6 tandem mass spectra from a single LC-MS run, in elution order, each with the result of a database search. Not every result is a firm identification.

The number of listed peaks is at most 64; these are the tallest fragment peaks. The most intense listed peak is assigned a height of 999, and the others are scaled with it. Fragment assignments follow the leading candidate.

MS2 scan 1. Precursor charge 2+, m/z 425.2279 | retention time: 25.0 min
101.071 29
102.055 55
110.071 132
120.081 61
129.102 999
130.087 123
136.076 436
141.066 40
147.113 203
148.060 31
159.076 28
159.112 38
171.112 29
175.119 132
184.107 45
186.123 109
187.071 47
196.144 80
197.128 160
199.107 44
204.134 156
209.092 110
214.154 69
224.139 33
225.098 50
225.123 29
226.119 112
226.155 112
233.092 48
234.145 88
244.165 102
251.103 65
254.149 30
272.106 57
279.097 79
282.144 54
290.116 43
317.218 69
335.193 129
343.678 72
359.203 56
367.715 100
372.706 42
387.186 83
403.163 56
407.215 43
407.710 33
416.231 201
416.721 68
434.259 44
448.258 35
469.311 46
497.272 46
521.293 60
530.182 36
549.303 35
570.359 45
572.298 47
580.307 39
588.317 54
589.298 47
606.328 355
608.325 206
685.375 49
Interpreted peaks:
- y1-H2O, 129.102
- y6, 606.328
- y1, 147.113
- y2, 204.134
- y1-NH3, 130.087
- b2-H2O, 226.119
- y2-H2O, 186.123
- y7++, 367.715
- y3, 317.218
- GTM-H2O internal, 272.106
- y7-NH3++, 359.203
- y6-H2O, 588.317
- y6-NH3, 589.298
- GTM internal, 290.116
- y4, 448.258
- y5, 549.303
Top candidate: DKGTMLGK
Match confidence: very strong, 99%
Calculated monoisotopic mass: 848.4426 Da; Taxon: Mus musculus

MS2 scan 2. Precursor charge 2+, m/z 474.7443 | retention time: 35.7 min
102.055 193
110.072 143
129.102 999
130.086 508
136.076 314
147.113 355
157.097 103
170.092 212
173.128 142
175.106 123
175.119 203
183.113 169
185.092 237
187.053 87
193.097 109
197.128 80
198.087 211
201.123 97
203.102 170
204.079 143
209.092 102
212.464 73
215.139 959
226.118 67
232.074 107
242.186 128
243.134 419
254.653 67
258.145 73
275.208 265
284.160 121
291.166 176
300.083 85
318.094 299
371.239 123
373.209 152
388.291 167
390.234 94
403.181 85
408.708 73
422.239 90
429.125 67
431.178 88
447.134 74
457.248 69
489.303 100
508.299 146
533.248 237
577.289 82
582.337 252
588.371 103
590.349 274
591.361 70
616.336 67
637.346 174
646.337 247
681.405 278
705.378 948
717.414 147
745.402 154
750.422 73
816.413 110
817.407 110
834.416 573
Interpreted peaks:
- y1-H2O, 129.102
- y1-NH3, 130.086
- y1, 147.113
- immonium E, 102.055
- y7, 717.414
- a2, 204.079
- b2, 232.074
- y6, 588.371
Top candidate: AC[Carbamidomethyl]EAITVGK
Match confidence: weak, 40%
Competing matches: something unlisted (weak, 60%)

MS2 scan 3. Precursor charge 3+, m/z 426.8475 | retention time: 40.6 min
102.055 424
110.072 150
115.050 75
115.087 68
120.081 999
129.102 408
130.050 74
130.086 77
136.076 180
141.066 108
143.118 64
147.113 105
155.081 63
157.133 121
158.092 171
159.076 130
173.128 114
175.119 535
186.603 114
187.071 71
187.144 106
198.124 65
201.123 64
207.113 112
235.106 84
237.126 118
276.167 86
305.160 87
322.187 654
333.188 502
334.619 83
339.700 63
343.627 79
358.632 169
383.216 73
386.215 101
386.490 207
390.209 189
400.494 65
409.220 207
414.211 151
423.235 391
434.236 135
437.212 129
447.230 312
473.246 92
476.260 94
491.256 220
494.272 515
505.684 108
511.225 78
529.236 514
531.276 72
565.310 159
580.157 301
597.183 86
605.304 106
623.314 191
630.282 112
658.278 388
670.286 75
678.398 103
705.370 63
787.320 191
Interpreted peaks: nothing assigned
Top candidate: unknown
Part of the spectrum fits: GRAEDEEATFR [z=3] - y1 175.119, y2 322.187, b4 414.211, y3 423.235, y4 494.272, b5 529.236, y5 623.314, b6 658.278, b7 787.320

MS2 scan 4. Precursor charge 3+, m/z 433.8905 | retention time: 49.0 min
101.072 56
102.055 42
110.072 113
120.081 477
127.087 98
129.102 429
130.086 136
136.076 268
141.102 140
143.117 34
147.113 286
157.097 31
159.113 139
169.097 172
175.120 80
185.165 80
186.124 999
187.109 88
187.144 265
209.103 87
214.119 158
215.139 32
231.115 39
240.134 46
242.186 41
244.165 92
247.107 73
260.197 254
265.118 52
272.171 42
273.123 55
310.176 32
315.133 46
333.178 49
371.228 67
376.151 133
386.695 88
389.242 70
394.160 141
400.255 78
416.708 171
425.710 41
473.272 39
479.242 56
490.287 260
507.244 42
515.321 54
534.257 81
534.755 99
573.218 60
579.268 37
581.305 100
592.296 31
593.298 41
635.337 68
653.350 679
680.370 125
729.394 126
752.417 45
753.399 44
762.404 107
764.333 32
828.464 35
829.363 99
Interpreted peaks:
- immonium F, 120.081
- y1-H2O, 129.102
- y1, 147.113
- immonium Y, 136.076
- a2, 187.144
- y1-NH3, 130.086
- y9-NH3++, 534.755
- y7, 829.363
- y9-H2O++, 534.257
- immonium Q, 101.072
- y8++, 479.242
- y3, 333.178
- immonium E, 102.055
- b2, 215.139
Top candidate: TLQKGEYFGEK
Match confidence: moderate, 75%
Competing matches: something unlisted (very weak, 25%)
Probable second peptide in the scan: NVYTEIK [z=2] - b2 214.119, y2 260.197, y3 389.242, y4 490.287, y5 653.350, y6 752.417

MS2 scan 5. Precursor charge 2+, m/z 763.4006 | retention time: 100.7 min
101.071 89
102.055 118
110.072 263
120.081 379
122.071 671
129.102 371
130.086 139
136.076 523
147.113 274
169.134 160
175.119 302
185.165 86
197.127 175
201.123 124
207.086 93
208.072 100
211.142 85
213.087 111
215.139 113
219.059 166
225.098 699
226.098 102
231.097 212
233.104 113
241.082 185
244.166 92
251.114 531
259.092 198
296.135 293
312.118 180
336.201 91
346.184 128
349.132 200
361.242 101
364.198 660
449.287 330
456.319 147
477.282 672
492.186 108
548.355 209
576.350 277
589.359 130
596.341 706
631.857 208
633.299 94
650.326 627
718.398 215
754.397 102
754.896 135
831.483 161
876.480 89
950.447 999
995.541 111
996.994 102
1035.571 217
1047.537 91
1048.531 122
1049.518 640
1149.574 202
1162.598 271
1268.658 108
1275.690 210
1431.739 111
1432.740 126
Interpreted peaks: nothing assigned
Top candidate: no reliable match

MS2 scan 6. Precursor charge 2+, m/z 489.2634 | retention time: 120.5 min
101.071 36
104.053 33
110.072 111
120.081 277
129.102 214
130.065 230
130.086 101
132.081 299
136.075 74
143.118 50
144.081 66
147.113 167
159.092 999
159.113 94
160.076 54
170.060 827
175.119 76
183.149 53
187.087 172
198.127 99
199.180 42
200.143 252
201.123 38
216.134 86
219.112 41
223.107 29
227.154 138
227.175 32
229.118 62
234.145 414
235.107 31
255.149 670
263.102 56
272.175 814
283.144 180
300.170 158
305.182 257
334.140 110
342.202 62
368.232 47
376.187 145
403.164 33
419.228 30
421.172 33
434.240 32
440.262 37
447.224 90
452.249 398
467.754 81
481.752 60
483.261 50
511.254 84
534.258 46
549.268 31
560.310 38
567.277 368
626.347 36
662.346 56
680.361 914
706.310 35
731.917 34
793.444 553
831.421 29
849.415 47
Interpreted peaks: nothing assigned
Top candidate: no reliable match

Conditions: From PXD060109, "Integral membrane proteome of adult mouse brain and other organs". Species sampled: Mus musculus. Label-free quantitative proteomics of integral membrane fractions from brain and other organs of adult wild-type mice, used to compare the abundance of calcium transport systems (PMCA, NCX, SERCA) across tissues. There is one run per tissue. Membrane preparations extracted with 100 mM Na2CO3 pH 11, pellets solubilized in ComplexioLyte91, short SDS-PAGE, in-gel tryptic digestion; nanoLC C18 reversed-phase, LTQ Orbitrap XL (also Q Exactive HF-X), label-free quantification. Conditions of this sample: genotype: wild type; material: intestine; extract: integral membrane fraction (carbonate-extracted); time: adult. Digestion was done with trypsin.